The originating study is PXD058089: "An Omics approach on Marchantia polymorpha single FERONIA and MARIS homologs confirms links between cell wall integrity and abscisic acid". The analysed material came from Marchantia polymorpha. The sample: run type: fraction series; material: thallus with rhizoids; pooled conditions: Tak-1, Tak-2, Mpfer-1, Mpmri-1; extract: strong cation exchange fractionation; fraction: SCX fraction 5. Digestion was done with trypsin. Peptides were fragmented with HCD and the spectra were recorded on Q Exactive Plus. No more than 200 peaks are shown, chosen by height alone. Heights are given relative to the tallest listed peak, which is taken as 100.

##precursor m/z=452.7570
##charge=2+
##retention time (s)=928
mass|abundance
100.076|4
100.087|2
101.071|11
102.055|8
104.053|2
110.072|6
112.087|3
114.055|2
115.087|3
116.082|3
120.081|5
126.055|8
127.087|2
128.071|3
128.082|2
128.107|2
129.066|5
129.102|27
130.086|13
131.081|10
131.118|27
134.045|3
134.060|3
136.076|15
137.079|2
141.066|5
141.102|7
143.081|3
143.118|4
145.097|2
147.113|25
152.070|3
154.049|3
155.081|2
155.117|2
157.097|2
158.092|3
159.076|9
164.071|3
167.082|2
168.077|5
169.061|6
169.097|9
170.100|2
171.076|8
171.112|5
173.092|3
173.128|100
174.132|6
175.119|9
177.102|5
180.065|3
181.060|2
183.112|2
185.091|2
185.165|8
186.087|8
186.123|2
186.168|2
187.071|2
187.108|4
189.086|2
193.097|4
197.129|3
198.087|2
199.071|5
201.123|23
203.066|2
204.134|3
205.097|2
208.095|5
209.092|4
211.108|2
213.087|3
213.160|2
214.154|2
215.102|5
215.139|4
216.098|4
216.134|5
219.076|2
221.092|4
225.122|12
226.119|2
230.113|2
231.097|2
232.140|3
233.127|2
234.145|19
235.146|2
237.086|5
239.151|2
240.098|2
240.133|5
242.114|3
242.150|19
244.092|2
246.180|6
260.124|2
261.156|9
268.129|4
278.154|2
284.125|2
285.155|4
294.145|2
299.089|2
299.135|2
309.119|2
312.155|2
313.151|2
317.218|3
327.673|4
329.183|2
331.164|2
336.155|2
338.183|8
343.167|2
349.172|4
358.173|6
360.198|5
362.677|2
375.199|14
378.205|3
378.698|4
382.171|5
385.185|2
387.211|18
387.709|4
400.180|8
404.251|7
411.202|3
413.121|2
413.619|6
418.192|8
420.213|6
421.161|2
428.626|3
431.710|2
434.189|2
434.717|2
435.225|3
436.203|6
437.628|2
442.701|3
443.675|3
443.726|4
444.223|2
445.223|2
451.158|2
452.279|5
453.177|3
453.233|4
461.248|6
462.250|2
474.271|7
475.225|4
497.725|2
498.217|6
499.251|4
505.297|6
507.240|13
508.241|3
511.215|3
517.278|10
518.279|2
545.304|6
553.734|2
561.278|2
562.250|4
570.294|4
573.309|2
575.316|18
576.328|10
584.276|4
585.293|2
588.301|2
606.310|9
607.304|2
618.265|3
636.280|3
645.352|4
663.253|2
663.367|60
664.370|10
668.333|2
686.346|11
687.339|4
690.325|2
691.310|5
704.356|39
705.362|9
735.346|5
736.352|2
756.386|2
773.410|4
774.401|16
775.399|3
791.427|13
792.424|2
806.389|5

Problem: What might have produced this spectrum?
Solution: IQSATSAVK [0.99]

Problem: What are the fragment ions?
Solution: [(101.071, "imm(Q)"), (129.102, "y1-H2O"), (130.086, "y1-NH3"), (147.113, "y1"), (214.154, "a2"), (225.122, "b2-NH3"), (242.114, "SAT-H2O internal"), (242.150, "b2"), (246.180, "y2"), (260.124, "SAT internal"), (312.155, "b3-NH3"), (317.218, "y3"), (329.183, "b3"), (387.211, "y8-H2O^2"), (387.709, "y8-H2O^2+i"), (404.251, "y4"), (505.297, "y5"), (588.301, "b6"), (645.352, "y7-H2O"), (663.367, "y7"), (664.370, "y7+i"), (773.410, "y8-H2O"), (774.401, "y8-NH3"), (775.399, "y8-NH3+i"), (791.427, "y8"), (792.424, "y8+i")]
Probable second peptide in the scan: SLETVNGGK (2+, m/z 452.74): b2 201.123, y2 204.134, y3 261.156, y4 375.199, y6 575.316, y7 704.356